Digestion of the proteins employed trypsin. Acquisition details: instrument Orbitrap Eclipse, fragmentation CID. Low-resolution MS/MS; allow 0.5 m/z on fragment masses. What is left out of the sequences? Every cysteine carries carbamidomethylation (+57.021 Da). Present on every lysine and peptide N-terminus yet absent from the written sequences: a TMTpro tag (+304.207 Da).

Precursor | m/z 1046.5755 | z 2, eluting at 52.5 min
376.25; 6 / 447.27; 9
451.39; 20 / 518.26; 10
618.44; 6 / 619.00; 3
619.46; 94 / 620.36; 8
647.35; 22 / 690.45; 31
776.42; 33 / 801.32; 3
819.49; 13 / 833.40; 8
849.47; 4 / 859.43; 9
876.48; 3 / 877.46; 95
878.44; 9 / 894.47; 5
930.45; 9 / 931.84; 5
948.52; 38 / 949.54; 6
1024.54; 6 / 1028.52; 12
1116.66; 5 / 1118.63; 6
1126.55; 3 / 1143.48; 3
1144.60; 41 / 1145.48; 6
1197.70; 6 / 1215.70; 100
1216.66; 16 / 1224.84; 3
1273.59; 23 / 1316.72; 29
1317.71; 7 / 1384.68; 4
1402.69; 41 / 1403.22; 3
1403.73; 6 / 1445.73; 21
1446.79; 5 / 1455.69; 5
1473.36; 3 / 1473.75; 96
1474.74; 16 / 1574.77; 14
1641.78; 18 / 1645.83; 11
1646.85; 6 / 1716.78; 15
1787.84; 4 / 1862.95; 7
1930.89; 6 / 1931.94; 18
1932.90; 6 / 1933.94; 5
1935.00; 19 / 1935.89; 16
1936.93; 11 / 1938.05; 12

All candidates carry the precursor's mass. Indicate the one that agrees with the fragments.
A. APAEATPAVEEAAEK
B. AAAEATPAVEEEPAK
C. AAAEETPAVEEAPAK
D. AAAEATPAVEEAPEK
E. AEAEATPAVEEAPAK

C (AAAEETPAVEEAPAK).

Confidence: 0.99
Explained peaks: 1215.70 is y_9 | 1473.75 is b_12 | 877.46 is b_6 | 619.46 is y_3 | 1402.69 is b_11 | 1144.60 is b_9 | 948.52 is y_6 | 776.42 is b_5 | 690.45 is y_4 | 1316.72 is y_10 | 1273.59 is b_10 | 647.35 is b_4 | 1445.73 is y_11 | 451.39 is y_1 | 1641.78 is b_14 | 1216.66 is y_9 isotope | 1474.74 is b_12 isotope | 1716.78 is y_14 | 1574.77 is y_12 | 819.49 is y_5 | 1028.52 is b_8-NH3 | 1645.83 is y_13 | 518.26 is b_3 | 859.43 is b_6-H2O | 930.45 is y_6-H2O | 878.44 is b_6 isotope | 447.27 is b_2 | 620.36 is y_3 isotope | 1317.71 is y_10 isotope | 949.54 is y_6 isotope | 1145.48 is b_9 isotope | 1646.85 is y_13 isotope | 376.25 is b_1 | 1118.63 is y_8 | 1197.70 is y_9-H2O | 1116.66 is a_9 | 1446.79 is y_11 isotope | 1455.69 is b_12-H2O | 849.47 is a_6 | 1384.68 is b_11-H2O | 1126.55 is b_9-H2O